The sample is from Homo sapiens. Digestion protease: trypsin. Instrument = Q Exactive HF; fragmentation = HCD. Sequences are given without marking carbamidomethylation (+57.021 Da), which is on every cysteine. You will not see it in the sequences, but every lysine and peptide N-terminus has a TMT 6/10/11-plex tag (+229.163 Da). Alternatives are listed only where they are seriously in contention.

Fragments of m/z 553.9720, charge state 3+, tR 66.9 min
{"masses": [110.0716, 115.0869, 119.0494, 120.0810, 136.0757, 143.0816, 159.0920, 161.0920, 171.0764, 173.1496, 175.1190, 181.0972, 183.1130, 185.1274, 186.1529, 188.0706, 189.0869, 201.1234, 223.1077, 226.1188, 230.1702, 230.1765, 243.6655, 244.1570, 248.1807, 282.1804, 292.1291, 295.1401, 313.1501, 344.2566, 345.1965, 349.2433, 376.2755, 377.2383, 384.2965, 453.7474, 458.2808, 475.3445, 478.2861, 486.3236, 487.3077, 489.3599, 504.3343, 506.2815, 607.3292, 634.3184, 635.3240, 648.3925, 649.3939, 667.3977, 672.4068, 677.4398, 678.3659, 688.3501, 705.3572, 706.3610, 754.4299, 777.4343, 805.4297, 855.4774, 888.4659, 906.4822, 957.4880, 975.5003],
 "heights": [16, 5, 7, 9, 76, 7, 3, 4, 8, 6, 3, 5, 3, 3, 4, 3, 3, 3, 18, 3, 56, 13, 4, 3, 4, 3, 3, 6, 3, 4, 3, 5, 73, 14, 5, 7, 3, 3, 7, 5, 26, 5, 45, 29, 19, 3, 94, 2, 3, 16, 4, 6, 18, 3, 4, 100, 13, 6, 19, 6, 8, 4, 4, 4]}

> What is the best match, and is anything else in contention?
* FEEAVTSYQK - 0.99

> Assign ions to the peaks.
376.28 (y_1+), 504.33 (y_2+), 667.40 (y_3+), 754.43 (y_4+), 855.48 (y_5+), 377.24 (b_1+), 506.28 (b_2+), 635.32 (b_3+), 706.36 (b_4+), 805.43 (b_5+), 906.48 (b_6+), 486.32 (y_2-H2O+), 487.31 (y_2-NH3+), 244.16 (y_2-NH3++), 688.35 (b_4-H2O+), 888.47 (b_6-H2O+), 975.50 (b_7-H2O+), 349.24 (a_1+), 478.29 (a_2+), 607.33 (a_3+), 678.37 (a_4+), 777.43 (a_5+), 161.09 (internal TS-CO), 171.08 (internal TS-H2O), 183.11 (internal VT-H2O), 189.09 (internal TS), 201.12 (internal VT), 292.13 (internal YQ), 120.08 (imm. F), 136.08 (imm. Y), 230.17 (tag ion)

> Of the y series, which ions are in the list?
y1, y2, y3, y4 and y5.

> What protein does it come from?
Small glutamine-rich tetratricopeptide repeat-containing protein beta (SGTB, Q96EQ0), residues 169 to 178.